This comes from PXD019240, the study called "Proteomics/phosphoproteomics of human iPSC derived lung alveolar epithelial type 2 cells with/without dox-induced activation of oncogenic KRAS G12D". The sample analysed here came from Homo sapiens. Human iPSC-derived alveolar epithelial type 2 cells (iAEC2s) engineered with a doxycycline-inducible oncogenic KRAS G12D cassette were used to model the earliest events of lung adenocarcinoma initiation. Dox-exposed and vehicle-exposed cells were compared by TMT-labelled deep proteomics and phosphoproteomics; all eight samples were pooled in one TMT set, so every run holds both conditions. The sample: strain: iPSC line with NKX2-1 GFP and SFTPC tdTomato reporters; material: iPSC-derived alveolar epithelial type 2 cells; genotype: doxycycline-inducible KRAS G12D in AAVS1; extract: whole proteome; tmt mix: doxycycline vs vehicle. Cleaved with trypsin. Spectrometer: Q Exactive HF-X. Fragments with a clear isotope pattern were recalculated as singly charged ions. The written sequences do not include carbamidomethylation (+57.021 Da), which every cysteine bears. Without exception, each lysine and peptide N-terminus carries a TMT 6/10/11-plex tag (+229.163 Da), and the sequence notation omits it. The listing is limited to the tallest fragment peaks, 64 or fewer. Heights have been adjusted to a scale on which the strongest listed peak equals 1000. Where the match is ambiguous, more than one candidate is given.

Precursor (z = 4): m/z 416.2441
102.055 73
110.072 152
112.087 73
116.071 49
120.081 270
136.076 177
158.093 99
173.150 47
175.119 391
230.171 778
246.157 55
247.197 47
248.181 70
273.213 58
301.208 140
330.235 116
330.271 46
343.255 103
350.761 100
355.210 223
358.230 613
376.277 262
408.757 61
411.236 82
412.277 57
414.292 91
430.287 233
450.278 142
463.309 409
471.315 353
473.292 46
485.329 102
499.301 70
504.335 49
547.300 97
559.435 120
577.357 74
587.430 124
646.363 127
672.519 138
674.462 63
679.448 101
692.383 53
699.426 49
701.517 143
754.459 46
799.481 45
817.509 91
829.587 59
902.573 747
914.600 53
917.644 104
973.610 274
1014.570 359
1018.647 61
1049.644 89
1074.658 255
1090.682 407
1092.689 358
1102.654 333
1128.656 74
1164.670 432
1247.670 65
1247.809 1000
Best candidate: QLLDM[Oxidation]HFKR
Certainty: 0.99
Modified residues: oxidation on M5
Calculated monoisotopic mass: 1660.9489 Da
Explained intensity: 30%
Bond coverage: 6 of 8
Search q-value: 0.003
Protein: Transcriptional repressor CTCF (CTCF, P49711)
Location: 536-544
Fragment assignments: 230.171 (whole tag), 358.230 (b1+), 175.119 (y1+), 1014.570 (y6-CH4SO+), 471.315 (b2+), 120.081 (immonium F), 110.072 (immonium H), 330.235 (a1+), 679.448 (y3+), 158.093 (y1-NH3+), 112.087 (immonium R-NH3), 408.757 (y4++), 699.426 (b4+), 799.481 (y4-NH3+)